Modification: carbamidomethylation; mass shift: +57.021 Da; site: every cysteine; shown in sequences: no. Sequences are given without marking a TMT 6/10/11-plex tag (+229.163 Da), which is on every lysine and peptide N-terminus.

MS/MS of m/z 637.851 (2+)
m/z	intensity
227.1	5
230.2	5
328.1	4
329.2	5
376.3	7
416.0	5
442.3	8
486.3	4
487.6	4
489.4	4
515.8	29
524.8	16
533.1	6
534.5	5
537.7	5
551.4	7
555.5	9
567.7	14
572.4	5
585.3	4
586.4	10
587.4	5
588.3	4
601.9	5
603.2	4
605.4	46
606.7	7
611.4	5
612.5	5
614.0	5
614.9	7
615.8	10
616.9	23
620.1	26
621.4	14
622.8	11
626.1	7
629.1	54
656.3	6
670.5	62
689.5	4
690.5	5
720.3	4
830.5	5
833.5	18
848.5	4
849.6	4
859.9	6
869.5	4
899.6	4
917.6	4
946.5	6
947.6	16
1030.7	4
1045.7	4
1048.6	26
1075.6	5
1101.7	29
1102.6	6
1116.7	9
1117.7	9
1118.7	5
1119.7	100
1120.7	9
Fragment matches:
- 227.1: y2
- 328.1: y3
- 329.2: b1
- 442.3: b2 or y4
- 555.5: b3
- 605.4: y5
- 629.1: precursor-H2O 2+
- 670.5: b4
- 720.3: y6
- 833.5: y7 or b5
- 946.5: y8
- 947.6: b6
- 1030.7: b7-H2O
- 1048.6: b7
- 1101.7: b8-H2O
- 1119.7: b8
- 1120.7: b8 13C
ID: VILDYNTAH, high
Mods: only the fixed ones
Matched intensity: 54%
Bond coverage: 6 of 8
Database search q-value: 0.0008
From protein: E3 ubiquitin/ISG15 ligase TRIM25 (TRIM25, Q14258)
Position in protein: 459-467
Organism: Homo sapiens
Order not fixed by the main ion series: Y5-N6

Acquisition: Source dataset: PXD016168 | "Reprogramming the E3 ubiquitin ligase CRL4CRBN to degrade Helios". The sample was sourced from Homo sapiens. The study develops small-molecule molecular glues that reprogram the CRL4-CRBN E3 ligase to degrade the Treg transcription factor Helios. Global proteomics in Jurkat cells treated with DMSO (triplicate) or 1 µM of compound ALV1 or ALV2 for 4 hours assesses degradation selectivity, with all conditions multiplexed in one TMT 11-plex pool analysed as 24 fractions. The sample: run type: fraction series; strain: Jurkat; material: cells; health: T-cell acute lymphoblastic leukemia cell line; time: 4 hours; tmt channels: vehicle (DMSO) x3, ALV1 1 µM, ALV2 1 µM; fraction: 24. The proteins had been digested by trypsin. For these measurements the instrument was Orbitrap Fusion Lumos and fragmentation was done by CID. Fragments were measured at unit resolution, so match them within 0.5 m/z.